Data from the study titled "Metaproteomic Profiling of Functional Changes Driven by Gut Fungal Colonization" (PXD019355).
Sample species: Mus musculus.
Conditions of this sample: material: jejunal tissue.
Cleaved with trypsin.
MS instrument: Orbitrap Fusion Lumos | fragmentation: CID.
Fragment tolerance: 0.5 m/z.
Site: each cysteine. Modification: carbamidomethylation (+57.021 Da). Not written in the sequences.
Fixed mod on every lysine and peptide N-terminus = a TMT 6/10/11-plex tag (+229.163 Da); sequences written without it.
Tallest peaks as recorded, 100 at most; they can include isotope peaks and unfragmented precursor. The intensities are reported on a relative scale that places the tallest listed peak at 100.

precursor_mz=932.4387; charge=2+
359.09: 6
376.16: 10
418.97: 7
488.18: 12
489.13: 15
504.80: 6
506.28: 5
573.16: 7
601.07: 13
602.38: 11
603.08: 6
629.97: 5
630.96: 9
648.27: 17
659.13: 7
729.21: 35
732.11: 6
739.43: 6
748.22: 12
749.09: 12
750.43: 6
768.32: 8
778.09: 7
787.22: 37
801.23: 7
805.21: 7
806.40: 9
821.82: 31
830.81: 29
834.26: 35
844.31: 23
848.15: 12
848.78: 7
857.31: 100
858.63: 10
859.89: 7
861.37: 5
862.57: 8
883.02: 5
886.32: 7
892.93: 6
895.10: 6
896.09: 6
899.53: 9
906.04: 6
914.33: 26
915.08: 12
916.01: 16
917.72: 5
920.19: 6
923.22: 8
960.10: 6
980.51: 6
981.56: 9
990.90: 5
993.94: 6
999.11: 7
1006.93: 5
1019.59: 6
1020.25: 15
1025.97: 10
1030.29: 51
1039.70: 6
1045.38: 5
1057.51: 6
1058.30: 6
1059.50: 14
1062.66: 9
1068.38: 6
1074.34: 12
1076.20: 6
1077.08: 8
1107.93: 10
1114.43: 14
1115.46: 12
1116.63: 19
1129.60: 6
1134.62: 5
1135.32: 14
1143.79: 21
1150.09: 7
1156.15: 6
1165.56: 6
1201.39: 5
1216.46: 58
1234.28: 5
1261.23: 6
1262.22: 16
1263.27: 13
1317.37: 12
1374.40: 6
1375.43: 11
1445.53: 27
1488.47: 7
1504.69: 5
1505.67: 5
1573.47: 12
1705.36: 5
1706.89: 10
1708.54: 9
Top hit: DGDLVDWWTQQSAN - almost certain, 99%
PTMs: only the fixed ones
Molecular formula: C79[13C]4H119N20[15N]O28
Intensity explained: 26%
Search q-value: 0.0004
Source protein: Neprilysin (Mme, Q61391)
Position in protein: 600-613
Taxon: Mus musculus
Precursor neutral mass: 1862.863 Da
Termini: one end was not made by the enzyme
Peak assignments:
- 418.97: y_4
- 489.13: a_3
- 648.27: y_6
- 729.21: b_5
- 834.26: y_7
- 844.31: b_6
- 1020.25: y_8
- 1030.29: b_7
- 1135.32: y_9
- 1216.46: b_8
- 1317.37: b_9
- 1445.53: b_10
- 1573.47: b_11